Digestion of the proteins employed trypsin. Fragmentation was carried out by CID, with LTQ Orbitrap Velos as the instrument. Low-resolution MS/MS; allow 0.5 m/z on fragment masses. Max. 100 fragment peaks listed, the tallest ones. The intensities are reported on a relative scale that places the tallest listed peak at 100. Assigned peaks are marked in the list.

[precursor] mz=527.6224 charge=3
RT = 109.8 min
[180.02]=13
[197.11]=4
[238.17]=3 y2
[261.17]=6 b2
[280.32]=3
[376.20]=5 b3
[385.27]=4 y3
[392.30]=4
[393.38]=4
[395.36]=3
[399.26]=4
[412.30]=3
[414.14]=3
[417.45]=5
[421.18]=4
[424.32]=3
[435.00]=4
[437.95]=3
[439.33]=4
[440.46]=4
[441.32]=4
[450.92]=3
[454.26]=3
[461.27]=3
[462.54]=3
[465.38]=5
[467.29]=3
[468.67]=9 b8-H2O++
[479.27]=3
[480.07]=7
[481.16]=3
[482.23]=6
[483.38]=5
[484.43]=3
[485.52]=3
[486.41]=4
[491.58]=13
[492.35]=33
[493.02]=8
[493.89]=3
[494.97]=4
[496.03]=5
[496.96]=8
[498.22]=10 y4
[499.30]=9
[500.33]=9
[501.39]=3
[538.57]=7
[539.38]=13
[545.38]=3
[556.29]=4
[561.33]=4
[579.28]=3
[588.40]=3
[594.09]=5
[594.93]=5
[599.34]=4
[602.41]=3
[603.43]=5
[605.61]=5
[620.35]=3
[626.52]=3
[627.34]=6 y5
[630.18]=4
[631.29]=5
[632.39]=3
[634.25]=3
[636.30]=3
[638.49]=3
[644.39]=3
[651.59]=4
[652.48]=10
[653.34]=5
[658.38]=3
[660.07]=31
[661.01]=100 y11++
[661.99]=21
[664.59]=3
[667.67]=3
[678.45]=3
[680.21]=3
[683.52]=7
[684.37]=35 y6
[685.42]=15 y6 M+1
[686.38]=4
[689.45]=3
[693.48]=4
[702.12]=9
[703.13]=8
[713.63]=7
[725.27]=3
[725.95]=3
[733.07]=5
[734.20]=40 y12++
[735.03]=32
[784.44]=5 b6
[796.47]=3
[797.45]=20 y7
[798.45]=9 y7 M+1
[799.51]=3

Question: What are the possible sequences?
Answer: LM[Oxidation]DEFK[Label:2H(4)]IGELFSK[Label:2H(4)]
Est. probability: 0.99

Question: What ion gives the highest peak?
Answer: Ion y11++ is the peak at m/z 661.01: the last 11 residues (DEFKIGELFSK), charge 2+.

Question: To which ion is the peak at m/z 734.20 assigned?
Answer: The ion observed at m/z 734.20 is y12++. It represents the last 12 residues (MDEFKIGELFSK), charge 2+.

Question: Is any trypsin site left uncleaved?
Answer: Missed sites: 0.

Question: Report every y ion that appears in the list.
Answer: y2, y3, y4, y5, y6, y7, y11 and y12.